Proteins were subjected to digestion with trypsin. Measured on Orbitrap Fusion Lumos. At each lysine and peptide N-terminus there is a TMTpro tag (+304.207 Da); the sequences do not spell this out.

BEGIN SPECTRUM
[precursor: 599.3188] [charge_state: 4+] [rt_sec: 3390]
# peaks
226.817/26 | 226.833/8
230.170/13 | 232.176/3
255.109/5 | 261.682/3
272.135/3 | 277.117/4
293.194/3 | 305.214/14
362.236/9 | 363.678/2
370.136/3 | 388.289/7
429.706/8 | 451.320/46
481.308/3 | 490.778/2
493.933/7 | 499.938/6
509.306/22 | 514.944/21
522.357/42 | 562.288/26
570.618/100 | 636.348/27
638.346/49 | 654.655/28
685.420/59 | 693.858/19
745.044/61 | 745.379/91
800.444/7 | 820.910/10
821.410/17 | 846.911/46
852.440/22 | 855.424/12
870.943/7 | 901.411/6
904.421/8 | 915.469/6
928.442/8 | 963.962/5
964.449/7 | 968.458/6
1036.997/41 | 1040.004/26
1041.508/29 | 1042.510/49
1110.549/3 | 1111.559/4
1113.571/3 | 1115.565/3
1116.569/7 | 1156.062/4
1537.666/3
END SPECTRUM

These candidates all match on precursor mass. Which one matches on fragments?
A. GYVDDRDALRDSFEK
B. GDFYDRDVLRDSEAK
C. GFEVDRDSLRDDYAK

C

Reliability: 0.99
Annotation:
m/z 261.68: y2++
m/z 272.14: int. DR
m/z 277.12: int. FE
m/z 305.21: cleaved tag
m/z 362.24: b1+
m/z 451.32: y1+
m/z 481.31: a2+
m/z 493.93: b10+++
m/z 509.31: b2+
m/z 514.94: y10+++
m/z 522.36: y2+
m/z 562.29: b7++
m/z 570.62: b12+++
m/z 636.35: y8++
m/z 638.35: b3+
m/z 685.42: y3+
m/z 693.86: y9++
m/z 800.44: y4+
m/z 820.91: y11-NH3++
m/z 821.41: y11-NH3++ isotope
m/z 846.91: b12-NH3++
m/z 852.44: b5+
m/z 855.42: b12++
m/z 915.47: y5+
m/z 928.44: b13-NH3++
m/z 963.96: b14-NH3++